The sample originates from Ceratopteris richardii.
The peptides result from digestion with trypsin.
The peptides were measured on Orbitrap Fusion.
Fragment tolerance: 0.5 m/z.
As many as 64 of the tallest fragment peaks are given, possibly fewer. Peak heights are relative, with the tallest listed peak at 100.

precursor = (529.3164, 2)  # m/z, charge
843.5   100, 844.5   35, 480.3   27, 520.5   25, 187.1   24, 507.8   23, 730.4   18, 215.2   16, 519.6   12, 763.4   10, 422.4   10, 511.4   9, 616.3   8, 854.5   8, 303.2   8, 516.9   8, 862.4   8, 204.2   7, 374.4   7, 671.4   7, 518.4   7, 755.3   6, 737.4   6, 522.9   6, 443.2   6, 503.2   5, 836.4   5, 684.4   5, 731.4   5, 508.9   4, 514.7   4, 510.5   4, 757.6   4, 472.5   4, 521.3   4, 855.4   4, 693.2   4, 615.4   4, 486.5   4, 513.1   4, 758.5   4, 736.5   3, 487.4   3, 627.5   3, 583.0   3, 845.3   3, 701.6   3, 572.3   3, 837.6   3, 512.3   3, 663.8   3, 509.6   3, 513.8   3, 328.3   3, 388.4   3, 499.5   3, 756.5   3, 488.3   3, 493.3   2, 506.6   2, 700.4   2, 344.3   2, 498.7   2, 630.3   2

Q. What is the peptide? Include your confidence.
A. TILDQLAVGK (confidence 99%)

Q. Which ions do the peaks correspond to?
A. 843.5 (y8), 844.5 (y8 isotope), 520.5 (p-H2O(2+)), 187.1 (a2 or y2-NH3), 730.4 (y7), 215.2 (b2), 422.4 (y8(2+)), 854.5 (b8), 303.2 (y3), 204.2 (y2), 374.4 (y4), 755.3 (b7), 737.4 (b7-H2O), 443.2 (b4), 836.4 (b8-H2O), 684.4 (b6), 731.4 (y7 isotope), 855.4 (b8 isotope), 615.4 (y6), 328.3 (b3), 756.5 (b7 isotope)

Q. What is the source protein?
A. V-type proton ATPase subunit C (KP509_20G066700, A0A8T2SJE8), residues 332 to 341.

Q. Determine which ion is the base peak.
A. Ion: y8. m/z: 843.5. Corresponds to the last 8 residues (LDQLAVGK), charge 1+.